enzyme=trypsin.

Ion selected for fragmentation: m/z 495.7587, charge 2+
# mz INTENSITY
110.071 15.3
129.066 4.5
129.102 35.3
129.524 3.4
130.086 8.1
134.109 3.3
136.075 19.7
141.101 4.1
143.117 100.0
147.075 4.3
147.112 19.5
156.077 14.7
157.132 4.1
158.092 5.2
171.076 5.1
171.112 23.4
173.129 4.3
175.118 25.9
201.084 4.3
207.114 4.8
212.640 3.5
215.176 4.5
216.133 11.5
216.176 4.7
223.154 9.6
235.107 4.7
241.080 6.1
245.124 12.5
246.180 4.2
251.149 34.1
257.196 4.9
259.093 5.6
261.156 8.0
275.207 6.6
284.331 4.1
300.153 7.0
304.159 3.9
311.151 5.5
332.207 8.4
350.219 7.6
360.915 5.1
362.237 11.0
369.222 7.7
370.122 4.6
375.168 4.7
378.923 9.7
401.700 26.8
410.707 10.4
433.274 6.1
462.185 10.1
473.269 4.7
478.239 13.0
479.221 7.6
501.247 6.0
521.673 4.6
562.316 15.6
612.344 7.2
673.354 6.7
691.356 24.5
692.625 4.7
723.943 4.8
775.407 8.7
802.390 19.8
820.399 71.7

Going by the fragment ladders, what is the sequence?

The 2+ precursor at m/z 495.7587 corresponds to a neutral mass of 989.503 Da.

Here is the y series, read from the C-terminus and starting from water plus a proton (19.018):
y1 147.112: +128.094 = K
y2 275.207: +128.095 = K
y3 362.237: +87.030 = S
y4 433.274: +71.037 = A
y5 562.316: +129.042 = E
y6 691.356: +129.040 = E
y7 820.399: +129.043 = E
From the final y ion to the full peptide (MH+): 170.11 = a gap that may be A + V, or G + L/I (this step gives no order)

Reading the b ions from the N-terminus, with a proton (1.007) as the start:
b2 171.112: +170.105 = a gap that may be A + V, or G + L/I (this step gives no order)
b3 300.153: +129.041 = E

Reading, N- to C-terminus: <170.105>EEEASKK (unresolved stretches are given as masses).

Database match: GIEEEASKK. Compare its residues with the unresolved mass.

GI weighs 170.106, for the gap of 170.105.
Whole peptide: calculated 989.503 Da, measured 989.503.

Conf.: 99%
Labelled peaks: y1-H2O 129.102, y1-NH3 130.086, a2 143.117, y1 147.112, b2 171.112, internal EA 201.084, internal SK 216.133, internal EE-H2O 241.080, y2-H2O 257.196, internal EE 259.093, y2 275.207, b3 300.153, y3 362.237, y7-H2O²⁺ 401.700, y7²⁺ 410.707, y4 433.274, y5 562.316, y6-H2O 673.354, y6 691.356, y7-H2O 802.390, y7 820.399